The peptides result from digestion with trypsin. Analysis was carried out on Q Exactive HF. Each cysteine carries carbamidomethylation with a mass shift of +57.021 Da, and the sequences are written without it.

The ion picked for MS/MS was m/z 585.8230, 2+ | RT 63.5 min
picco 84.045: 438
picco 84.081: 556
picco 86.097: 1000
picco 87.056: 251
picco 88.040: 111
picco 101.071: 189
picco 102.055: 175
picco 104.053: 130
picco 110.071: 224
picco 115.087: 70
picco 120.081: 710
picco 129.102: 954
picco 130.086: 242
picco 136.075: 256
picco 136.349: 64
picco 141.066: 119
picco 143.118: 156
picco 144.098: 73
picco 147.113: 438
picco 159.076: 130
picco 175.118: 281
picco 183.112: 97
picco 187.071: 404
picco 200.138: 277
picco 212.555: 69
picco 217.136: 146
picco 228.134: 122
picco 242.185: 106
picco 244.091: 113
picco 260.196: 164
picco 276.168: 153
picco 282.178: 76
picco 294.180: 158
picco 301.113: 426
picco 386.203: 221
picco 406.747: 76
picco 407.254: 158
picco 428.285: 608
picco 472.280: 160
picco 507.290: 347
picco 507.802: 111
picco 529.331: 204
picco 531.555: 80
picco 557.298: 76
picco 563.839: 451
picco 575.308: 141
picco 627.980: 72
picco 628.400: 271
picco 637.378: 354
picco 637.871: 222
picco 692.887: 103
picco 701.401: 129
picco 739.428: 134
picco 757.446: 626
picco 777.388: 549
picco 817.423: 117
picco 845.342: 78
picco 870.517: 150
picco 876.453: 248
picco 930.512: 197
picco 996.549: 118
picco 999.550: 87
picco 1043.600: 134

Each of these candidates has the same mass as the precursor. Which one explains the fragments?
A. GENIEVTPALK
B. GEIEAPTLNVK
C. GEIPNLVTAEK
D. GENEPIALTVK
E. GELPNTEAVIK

A = GENIEVTPALK.

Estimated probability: 99%
Peak annotations:
  147.113 y1 +K
  260.196 y2 +L
  428.285 y4 +PA
  529.331 y5 +T
  628.400 y6 +V
  757.446 y7 +E
  870.517 y8 +I
  187.071 b2 +GE
  301.113 b3 +N
  129.102 y1-H2O
  130.086 y1-NH3
  242.185 y2-H2O
  739.428 y7-H2O
  159.076 a2
  282.178 int(PAL)
  84.045 imm E-H2O
  84.081 imm K-NH3
  86.097 imm L/I
  87.056 imm N
  102.055 imm E